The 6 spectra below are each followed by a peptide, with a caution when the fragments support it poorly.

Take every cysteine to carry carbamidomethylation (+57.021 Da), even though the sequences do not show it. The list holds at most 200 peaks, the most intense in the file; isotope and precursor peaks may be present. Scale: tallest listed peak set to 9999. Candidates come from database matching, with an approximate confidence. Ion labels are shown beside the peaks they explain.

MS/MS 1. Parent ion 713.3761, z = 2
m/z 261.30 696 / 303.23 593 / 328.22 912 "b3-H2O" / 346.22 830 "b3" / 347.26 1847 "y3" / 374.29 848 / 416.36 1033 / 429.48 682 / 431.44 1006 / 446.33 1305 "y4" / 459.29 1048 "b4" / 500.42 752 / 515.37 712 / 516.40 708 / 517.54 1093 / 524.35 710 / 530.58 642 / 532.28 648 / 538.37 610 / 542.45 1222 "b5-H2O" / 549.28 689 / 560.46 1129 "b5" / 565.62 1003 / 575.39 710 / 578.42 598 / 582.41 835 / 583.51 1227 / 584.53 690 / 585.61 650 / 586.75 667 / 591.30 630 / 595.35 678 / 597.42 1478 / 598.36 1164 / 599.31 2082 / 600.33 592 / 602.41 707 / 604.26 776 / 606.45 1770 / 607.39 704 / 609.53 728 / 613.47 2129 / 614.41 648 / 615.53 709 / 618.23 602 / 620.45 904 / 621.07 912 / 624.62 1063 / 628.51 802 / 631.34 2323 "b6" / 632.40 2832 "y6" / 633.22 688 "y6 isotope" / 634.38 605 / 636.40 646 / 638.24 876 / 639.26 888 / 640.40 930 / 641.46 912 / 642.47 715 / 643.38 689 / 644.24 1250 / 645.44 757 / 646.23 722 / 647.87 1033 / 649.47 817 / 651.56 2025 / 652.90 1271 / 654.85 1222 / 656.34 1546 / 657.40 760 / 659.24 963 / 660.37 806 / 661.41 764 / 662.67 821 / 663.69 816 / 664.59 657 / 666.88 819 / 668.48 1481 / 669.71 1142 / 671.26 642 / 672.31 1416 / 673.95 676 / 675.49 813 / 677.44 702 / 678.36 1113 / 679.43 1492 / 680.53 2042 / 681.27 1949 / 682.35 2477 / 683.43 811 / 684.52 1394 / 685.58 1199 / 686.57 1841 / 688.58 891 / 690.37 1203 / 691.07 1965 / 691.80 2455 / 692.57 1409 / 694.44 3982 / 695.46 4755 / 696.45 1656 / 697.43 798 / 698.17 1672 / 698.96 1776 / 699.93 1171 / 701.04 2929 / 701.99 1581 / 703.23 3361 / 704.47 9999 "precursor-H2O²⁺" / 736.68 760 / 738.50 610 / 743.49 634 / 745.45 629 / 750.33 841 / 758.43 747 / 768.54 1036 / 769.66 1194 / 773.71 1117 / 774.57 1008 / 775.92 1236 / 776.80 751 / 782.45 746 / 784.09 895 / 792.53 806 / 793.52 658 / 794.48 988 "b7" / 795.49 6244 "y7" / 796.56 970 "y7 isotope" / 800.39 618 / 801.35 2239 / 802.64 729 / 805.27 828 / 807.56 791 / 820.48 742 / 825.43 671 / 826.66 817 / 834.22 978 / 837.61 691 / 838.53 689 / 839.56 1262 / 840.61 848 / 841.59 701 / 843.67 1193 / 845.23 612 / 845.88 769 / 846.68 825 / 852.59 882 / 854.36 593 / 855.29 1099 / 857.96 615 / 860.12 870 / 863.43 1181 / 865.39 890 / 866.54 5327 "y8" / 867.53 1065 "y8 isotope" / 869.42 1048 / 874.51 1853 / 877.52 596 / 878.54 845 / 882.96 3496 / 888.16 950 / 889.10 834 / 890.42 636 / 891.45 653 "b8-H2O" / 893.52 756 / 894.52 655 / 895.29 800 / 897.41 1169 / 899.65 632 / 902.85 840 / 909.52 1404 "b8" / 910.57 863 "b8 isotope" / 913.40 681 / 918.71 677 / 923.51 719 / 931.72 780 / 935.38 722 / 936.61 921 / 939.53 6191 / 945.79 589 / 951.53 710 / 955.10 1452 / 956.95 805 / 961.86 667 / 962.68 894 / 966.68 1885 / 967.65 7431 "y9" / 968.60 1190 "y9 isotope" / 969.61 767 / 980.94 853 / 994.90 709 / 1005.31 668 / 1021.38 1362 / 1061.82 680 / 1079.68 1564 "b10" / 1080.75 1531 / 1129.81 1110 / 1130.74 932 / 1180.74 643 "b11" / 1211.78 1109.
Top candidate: LTMLTAYDAVTAR
Certainty: 99%
Bond coverage: 9 of 12
Neutral mass: 1424.738 Da
Order not fixed by the main ion series: L1-M3, A12-R13

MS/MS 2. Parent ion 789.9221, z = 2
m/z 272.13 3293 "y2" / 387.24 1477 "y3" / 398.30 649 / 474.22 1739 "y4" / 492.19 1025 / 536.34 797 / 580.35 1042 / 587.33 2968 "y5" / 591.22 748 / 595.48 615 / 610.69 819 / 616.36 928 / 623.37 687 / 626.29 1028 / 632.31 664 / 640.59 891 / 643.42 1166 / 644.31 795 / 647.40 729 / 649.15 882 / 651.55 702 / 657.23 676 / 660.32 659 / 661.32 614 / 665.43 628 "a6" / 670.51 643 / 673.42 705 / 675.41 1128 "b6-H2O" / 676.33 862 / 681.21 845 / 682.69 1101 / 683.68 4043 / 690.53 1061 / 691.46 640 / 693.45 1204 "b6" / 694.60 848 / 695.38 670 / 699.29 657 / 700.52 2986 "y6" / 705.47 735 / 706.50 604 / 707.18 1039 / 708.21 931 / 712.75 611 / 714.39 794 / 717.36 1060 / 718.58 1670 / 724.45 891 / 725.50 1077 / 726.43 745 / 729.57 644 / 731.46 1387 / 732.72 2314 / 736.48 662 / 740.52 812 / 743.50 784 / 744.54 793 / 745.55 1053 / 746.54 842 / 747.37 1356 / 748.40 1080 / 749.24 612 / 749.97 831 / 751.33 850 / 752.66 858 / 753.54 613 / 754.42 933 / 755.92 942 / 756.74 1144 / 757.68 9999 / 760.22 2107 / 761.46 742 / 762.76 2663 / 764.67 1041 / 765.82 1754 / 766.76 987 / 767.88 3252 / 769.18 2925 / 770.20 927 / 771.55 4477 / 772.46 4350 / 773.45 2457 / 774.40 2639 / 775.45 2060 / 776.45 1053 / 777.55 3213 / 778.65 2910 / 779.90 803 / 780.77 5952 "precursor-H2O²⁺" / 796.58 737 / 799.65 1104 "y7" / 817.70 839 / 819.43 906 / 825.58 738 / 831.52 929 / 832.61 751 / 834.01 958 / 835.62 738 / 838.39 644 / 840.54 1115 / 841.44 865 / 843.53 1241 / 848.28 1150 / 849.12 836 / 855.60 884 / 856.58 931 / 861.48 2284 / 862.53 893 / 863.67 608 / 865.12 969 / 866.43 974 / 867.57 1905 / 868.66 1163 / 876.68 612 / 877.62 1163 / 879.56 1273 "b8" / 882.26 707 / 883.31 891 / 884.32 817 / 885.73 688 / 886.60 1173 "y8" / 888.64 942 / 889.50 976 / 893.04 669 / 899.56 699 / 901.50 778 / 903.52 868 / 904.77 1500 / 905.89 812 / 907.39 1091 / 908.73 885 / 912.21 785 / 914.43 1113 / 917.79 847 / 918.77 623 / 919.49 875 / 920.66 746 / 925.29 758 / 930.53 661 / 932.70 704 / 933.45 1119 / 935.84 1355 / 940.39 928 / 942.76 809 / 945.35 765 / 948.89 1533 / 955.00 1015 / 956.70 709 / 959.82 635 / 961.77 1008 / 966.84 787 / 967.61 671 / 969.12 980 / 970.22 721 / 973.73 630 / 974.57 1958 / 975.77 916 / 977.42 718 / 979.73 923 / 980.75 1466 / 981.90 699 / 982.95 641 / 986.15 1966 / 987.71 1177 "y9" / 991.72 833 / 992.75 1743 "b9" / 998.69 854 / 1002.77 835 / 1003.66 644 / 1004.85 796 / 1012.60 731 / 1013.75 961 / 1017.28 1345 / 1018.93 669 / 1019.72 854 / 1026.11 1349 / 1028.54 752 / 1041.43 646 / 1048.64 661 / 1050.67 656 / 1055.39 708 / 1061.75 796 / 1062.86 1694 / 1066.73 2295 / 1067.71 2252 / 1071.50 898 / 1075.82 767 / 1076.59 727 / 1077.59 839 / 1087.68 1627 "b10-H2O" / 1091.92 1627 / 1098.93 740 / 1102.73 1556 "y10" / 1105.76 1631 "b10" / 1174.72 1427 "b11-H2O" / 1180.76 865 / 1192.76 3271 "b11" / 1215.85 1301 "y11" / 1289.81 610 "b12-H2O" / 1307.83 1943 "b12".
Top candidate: TYVLDTSVLLSDPR
Certainty: 99%
Bond coverage: 10 of 13
Neutral mass: 1577.830 Da
Order not fixed by the main ion series: T1-V3, P13-R14

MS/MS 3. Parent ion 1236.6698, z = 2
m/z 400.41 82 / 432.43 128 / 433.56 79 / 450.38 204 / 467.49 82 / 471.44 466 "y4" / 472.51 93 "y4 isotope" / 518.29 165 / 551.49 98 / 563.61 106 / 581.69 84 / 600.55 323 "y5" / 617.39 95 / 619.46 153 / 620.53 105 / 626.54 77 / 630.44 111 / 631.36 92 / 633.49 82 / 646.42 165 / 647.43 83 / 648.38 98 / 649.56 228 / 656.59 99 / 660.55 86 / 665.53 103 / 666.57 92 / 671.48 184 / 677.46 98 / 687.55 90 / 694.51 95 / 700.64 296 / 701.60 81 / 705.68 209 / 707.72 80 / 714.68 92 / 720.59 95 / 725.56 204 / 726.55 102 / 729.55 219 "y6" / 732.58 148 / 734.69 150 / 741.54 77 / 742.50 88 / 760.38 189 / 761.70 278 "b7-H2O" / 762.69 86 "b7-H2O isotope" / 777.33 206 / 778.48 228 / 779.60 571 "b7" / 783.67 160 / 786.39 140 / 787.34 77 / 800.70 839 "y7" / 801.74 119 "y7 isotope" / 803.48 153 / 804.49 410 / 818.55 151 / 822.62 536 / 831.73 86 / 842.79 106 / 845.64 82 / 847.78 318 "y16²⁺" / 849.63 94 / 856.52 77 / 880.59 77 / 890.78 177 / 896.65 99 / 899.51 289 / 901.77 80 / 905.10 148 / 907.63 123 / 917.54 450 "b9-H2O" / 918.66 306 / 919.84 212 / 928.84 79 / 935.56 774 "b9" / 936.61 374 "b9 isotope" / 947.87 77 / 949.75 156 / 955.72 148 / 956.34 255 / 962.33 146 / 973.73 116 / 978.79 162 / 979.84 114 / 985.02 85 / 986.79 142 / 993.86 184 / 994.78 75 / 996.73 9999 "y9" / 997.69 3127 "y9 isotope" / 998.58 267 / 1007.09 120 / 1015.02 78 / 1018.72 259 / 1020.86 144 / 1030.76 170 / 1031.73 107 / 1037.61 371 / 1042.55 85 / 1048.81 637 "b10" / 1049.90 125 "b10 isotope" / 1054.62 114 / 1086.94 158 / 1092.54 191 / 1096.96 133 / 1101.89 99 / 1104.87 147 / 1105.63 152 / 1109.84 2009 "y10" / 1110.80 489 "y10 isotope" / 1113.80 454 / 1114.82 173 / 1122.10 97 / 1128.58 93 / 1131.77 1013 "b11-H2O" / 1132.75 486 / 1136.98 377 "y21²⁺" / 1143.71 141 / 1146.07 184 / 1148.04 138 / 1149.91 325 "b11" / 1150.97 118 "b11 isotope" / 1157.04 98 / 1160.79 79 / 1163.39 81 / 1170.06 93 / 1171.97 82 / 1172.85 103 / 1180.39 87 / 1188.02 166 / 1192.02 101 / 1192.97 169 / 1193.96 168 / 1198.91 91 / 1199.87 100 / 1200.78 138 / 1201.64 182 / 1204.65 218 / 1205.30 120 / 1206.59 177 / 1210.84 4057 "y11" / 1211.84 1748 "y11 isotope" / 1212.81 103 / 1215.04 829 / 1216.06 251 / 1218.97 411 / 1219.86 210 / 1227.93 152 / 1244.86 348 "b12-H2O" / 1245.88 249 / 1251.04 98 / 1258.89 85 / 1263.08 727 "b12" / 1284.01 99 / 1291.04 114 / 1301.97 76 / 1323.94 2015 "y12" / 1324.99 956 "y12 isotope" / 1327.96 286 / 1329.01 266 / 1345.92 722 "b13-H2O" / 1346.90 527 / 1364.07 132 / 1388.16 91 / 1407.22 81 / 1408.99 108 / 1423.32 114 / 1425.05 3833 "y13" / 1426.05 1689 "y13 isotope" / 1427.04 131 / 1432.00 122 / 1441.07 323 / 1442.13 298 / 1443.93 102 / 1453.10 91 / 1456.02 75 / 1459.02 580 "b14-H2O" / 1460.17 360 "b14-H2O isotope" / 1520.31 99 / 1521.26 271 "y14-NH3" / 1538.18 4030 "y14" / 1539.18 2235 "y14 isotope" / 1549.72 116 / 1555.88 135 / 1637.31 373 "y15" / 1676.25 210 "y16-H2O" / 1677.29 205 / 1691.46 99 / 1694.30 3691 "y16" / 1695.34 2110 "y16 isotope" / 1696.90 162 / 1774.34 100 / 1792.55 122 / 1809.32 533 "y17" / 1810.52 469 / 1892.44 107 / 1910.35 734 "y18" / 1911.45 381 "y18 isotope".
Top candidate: ISAQYTDGVLTLTIPVAEEAKPR
Certainty: 99%
Bond coverage: 15 of 22
Neutral mass: 2471.325 Da
Order not fixed by the main ion series: I1-S2, A3-Y5, P15-V16, A20-R23

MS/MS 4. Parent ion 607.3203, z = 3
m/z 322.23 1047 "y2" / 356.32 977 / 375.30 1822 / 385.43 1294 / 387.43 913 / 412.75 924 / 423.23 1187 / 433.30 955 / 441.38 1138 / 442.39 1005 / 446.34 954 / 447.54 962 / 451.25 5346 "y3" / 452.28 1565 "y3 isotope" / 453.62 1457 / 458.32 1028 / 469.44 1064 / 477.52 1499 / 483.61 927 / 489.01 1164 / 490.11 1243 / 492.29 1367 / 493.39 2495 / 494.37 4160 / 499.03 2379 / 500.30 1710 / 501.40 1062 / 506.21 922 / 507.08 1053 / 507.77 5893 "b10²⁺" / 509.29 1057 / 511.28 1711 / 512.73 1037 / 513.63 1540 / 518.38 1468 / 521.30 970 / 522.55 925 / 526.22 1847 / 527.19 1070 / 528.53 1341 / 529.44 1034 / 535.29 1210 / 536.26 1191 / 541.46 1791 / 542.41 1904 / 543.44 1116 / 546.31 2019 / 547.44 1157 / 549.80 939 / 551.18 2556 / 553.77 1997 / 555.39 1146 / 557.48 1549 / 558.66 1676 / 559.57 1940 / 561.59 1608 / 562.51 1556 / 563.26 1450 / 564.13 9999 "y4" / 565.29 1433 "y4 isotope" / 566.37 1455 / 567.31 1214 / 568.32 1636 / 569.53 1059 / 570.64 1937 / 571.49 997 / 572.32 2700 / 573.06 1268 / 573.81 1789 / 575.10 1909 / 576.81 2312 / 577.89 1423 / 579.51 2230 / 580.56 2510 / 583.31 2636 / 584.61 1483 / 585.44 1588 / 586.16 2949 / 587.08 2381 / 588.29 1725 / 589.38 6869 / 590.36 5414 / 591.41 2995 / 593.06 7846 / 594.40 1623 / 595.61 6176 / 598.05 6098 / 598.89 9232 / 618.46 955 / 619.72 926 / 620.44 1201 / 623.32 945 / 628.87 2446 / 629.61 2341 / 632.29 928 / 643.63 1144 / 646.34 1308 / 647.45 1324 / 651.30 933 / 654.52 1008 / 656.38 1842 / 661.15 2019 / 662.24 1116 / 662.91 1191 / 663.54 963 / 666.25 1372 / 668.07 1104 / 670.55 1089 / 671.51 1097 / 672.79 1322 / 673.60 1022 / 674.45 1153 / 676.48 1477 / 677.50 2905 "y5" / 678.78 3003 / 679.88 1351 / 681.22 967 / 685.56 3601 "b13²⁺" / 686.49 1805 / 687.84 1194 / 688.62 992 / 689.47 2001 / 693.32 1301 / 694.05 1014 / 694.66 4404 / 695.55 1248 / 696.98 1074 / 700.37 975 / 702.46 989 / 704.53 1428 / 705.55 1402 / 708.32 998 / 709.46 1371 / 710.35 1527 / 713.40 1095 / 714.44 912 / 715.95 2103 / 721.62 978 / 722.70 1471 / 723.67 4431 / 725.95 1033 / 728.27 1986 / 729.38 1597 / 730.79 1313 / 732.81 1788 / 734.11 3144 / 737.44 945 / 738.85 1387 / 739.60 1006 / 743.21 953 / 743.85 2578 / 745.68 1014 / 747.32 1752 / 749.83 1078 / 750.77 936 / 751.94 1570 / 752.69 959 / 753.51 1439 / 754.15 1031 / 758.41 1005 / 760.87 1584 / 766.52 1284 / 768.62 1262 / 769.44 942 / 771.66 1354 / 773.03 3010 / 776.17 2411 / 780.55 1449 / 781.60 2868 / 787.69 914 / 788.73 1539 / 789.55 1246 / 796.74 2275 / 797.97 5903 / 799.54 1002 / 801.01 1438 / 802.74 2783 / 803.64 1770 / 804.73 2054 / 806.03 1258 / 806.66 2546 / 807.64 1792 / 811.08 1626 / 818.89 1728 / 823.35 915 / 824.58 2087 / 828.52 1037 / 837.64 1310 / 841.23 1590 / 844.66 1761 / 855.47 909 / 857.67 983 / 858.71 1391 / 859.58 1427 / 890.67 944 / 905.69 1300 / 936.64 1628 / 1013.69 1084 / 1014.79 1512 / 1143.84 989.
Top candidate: EKGLTGESLVELLEM[+15.9949]R
Certainty: 95%
Bond coverage: 5 of 15
Neutral mass: 1818.939 Da
Order not fixed by the main ion series: E1-V10, M15-R16

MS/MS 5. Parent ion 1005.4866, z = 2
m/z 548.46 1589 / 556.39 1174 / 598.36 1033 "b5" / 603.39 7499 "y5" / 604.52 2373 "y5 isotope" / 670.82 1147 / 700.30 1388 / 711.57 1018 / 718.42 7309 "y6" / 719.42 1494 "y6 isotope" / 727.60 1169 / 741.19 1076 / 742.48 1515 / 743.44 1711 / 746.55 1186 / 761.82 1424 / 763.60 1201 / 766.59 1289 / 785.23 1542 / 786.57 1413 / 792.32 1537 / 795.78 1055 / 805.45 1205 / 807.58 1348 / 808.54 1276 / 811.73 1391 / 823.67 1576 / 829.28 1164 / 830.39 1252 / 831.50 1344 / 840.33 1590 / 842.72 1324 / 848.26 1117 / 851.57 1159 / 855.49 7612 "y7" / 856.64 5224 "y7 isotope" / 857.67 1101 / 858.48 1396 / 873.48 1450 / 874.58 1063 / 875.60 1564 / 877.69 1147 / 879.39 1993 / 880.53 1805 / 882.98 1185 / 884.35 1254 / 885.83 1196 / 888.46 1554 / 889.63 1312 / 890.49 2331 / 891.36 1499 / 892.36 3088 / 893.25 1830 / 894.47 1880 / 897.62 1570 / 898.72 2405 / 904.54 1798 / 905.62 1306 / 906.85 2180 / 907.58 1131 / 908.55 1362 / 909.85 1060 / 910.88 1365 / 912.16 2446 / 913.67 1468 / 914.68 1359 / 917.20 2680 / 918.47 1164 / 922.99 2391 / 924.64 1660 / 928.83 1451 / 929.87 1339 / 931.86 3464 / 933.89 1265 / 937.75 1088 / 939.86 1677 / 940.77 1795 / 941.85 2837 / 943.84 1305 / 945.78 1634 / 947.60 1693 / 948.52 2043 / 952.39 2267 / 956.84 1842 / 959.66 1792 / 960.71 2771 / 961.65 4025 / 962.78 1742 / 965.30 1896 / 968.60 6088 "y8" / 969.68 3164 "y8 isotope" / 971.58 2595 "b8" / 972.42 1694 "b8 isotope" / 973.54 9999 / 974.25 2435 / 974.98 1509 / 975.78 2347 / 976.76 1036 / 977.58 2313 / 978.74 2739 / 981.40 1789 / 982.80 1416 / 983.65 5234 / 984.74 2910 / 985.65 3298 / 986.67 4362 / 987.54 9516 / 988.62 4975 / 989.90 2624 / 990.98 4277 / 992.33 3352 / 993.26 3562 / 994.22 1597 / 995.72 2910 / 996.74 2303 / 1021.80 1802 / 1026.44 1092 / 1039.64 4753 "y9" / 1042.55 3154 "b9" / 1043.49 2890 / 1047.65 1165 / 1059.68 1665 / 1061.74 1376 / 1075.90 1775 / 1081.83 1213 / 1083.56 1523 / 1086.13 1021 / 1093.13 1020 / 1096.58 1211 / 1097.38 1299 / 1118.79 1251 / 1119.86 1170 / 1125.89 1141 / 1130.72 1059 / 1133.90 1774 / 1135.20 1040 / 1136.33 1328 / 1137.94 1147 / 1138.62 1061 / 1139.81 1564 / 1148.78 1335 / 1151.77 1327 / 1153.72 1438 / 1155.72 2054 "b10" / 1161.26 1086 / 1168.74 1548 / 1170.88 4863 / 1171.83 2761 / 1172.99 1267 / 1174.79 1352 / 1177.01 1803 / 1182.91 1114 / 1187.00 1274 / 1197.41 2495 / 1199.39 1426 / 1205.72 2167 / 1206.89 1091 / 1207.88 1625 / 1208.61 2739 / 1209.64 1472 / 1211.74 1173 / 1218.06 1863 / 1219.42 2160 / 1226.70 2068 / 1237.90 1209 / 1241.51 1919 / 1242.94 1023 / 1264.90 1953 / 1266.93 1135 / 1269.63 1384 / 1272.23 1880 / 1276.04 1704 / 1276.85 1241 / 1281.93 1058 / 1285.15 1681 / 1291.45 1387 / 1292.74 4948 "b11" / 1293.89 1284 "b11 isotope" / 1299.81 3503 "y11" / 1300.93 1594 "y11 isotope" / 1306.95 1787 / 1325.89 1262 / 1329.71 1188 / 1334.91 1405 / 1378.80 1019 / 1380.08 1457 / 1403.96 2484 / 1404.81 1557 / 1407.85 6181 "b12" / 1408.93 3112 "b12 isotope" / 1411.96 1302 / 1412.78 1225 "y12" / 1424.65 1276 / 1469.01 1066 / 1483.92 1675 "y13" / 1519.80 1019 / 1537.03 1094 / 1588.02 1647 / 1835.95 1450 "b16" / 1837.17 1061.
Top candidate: YAYEAIEMALHDSEIVR
Certainty: 99%
Bond coverage: 9 of 16
Neutral mass: 2008.959 Da
Order not fixed by the main ion series: Y1-E4, E7-M8, S13-V16

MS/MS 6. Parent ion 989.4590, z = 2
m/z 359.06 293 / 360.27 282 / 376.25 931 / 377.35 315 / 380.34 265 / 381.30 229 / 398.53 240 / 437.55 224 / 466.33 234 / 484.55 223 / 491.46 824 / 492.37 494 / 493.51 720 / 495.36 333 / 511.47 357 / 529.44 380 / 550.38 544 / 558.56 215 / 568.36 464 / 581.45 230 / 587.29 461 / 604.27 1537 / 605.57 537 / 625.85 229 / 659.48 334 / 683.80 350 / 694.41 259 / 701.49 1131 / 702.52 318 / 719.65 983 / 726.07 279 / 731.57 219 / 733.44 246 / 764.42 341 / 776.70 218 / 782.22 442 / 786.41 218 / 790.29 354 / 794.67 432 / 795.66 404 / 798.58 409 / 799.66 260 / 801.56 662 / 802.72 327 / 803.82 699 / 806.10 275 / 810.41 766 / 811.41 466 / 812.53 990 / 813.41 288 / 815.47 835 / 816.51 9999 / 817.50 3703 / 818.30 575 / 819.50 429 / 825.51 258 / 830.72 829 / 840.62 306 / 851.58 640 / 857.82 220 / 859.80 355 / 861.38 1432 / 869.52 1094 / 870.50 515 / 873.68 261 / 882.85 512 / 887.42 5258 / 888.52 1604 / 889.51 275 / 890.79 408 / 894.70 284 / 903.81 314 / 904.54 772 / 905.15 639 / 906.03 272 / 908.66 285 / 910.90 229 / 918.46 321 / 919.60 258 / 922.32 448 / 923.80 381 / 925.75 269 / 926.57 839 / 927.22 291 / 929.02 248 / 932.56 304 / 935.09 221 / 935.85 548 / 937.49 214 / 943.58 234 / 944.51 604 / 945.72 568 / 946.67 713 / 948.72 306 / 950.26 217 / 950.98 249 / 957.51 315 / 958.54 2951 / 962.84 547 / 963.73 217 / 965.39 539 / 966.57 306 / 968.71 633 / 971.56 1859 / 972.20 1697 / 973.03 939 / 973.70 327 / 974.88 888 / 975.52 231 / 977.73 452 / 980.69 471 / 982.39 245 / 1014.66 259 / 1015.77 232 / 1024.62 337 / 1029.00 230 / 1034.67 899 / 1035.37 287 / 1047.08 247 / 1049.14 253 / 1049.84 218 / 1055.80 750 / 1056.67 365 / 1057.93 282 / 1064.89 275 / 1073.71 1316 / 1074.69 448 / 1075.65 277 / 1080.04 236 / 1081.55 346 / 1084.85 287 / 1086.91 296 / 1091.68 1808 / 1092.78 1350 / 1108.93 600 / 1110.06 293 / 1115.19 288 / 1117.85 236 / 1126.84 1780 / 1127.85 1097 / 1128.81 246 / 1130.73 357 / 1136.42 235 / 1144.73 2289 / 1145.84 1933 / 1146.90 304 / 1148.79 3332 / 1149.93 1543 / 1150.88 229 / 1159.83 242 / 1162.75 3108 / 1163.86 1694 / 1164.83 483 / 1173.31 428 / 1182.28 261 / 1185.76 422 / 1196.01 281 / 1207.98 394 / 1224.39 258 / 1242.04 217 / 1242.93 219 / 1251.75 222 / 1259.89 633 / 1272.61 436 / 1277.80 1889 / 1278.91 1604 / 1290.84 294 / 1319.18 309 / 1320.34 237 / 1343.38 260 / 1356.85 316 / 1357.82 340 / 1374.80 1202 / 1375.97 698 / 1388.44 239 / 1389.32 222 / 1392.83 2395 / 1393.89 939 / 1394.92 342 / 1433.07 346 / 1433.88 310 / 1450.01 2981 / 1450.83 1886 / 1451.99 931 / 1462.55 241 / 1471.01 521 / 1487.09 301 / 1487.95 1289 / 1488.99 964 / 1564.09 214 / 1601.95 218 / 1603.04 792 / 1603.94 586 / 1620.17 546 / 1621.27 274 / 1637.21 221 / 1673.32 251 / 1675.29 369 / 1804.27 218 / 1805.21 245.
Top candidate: no peptide assigned
Neutral mass: 1976.903 Da

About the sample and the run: Conditions of this sample: organism: Homo sapiens; material: ancient dental calculus; protein fraction: insoluble (GuHCl). Digested with trypsin. Fragments were measured at unit resolution, so match them within 0.5 m/z.